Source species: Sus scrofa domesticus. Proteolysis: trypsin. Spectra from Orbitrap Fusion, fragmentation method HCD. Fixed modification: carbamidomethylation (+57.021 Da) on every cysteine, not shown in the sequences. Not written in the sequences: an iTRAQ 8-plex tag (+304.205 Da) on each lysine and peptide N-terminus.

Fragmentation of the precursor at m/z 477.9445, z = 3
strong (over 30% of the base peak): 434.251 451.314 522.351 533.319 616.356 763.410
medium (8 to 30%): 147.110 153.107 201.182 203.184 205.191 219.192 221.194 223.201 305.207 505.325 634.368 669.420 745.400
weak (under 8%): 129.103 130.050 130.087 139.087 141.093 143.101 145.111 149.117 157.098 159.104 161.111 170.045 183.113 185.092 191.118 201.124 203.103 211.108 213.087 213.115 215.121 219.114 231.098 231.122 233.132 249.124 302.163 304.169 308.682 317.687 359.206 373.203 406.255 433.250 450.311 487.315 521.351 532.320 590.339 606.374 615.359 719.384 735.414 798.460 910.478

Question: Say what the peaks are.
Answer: 451.314 = y1+ +K; 522.351 = y2+ +A; 669.420 = y3+ +F; 798.460 = y4+ +E; 434.251 = b1+ +E; 533.319 = b2+ +V; 634.368 = b3+ +T; 763.410 = b4+ +E; 910.478 = b5+ +F; 616.356 = b3-H2O+; 745.400 = b4-H2O+; 406.255 = a1+; 505.325 = a2+; 606.374 = a3+; 735.414 = a4+; 203.103 = TE-CO internal; 213.087 = TE-H2O internal; 231.098 = TE internal; 305.207 = whole tag

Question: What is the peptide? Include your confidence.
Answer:
  EVTEFAK (prob. 99%)

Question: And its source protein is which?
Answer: Albumin (ALB, P08835), residues 69 to 75 (shared; other genes: 26).

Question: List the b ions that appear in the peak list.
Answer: b1, b2, b3, b4 and b5.

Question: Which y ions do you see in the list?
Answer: y1, y2, y3 and y4.